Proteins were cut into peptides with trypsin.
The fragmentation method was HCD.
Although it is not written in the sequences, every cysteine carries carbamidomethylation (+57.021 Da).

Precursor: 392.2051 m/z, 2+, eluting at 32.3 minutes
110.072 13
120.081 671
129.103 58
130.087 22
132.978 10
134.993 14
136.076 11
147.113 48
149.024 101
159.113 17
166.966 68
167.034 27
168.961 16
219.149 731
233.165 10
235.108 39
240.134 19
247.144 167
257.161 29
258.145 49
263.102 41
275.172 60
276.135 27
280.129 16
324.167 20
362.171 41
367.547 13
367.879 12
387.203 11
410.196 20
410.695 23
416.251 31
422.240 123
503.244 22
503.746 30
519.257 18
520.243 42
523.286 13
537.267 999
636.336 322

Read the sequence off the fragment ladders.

In neutral form, the 2+ precursor at m/z 392.2051 has a mass of 782.396 Da.

The y series goes from the C-terminus, and its starting value is water plus a proton (19.018):
y1 147.113: +128.095 = K
y2 275.172: +128.059 = Q
y3 422.240: +147.068 = F
y4 537.267: +115.027 = D
y5 636.336: +99.069 = V
Remainder from the last y ion to MH+: 147.07 = F

b ions, from the N-terminus, starting at a proton (1.007):
b2 247.144: +246.137 = perhaps F + V (order unknown)
b3 362.171: +115.027 = D
Difference between MH+ less water and the last b ion: 403.22 = residues left unassigned

The peptide assignment is FVDFQK, for which the calculated mass is 782.396 Da.

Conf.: 99%
Fragment matches: 120.081 (immonium F) | 129.103 (y1-H2O) | 130.087 (y1-NH3) | 147.113 (y1) | 219.149 (a2) | 235.108 (internal-DF-CO) | 247.144 (b2) | 257.161 (y2-H2O) | 258.145 (y2-NH3) | 263.102 (internal-DF) | 275.172 (y2) | 276.135 (internal-FQ) | 362.171 (b3) | 422.240 (y3) | 519.257 (y4-H2O) | 520.243 (y4-NH3) | 537.267 (y4) | 636.336 (y5)